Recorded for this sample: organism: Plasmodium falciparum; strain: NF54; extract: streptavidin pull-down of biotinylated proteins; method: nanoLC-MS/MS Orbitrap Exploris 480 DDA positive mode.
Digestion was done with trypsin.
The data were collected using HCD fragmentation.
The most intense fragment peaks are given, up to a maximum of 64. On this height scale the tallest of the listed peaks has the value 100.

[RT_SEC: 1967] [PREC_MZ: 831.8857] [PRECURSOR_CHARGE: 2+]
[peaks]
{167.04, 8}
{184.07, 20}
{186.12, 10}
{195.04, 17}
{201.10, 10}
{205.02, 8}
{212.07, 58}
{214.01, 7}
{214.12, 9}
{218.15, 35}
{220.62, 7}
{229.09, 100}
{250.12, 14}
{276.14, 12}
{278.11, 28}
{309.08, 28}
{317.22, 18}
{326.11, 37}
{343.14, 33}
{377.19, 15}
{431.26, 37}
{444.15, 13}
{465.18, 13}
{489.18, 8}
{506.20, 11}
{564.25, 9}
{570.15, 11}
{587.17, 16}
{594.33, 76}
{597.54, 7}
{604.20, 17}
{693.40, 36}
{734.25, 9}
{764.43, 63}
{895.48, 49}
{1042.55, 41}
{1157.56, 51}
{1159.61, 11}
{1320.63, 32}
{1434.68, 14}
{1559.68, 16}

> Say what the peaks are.
218.15 is y2 +AK | 317.22 is y3 +V | 431.26 is y4 +N | 594.33 is y5 +Y | 693.40 is y6 +V | 764.43 is y7 +A | 895.48 is y8 +M | 1042.55 is y9 +F | 1157.56 is y10 +D | 1320.63 is y11 +Y | 1434.68 is y12 +N | 229.09 is b2 +NN | 343.14 is b3 +N | 506.20 is b4 +Y | 212.07 is b2-NH3 | 326.11 is b3-NH3 | 489.18 is b4-NH3 | 604.20 is b5-NH3 | 201.10 is a2 | 186.12 is internal NV-CO | 214.12 is internal NV | 250.12 is internal NY-CO | 278.11 is internal NY | 377.19 is internal VYN | 465.18 is internal DFMA

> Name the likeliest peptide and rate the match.
NNNYDFMAVYNVAK (confidence 0.99)

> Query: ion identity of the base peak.
Ion: b2. m/z: 229.09. Corresponds to the first 2 residues (NN), charge 1+.

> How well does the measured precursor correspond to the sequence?
That is an error of +3.6 ppm, since the calculated m/z is 831.8827.

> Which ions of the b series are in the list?
b2, b3 and b4.

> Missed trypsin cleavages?
There are none.